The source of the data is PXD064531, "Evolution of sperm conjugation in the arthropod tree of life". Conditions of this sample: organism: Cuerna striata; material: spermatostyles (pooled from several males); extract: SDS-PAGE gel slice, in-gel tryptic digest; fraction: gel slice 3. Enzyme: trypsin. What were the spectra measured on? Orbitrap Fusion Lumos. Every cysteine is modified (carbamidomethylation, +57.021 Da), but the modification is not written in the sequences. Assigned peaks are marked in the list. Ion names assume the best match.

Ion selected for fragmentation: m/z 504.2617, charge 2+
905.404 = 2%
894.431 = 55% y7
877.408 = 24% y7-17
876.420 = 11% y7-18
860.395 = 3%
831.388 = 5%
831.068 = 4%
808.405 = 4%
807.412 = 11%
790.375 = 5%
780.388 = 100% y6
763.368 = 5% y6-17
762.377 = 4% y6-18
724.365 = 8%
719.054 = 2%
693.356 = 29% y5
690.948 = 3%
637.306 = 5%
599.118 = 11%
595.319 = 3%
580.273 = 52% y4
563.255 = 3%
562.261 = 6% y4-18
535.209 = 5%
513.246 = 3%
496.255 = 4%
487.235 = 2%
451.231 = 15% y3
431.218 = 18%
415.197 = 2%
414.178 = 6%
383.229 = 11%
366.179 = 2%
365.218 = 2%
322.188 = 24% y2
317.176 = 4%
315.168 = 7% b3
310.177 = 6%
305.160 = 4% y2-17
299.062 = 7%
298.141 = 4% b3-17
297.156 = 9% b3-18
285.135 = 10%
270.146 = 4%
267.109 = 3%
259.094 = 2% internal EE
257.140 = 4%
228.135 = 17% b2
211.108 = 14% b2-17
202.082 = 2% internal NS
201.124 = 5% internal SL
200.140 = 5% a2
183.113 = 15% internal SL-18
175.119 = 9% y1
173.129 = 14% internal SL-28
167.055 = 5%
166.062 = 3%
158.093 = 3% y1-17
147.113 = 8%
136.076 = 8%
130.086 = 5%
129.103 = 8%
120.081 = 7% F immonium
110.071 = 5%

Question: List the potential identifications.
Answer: LNSLEEFR [secure]

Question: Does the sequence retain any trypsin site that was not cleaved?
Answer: Missed cleavages: none.

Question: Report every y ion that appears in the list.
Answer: y1, y2, y3, y4, y5, y6 and y7.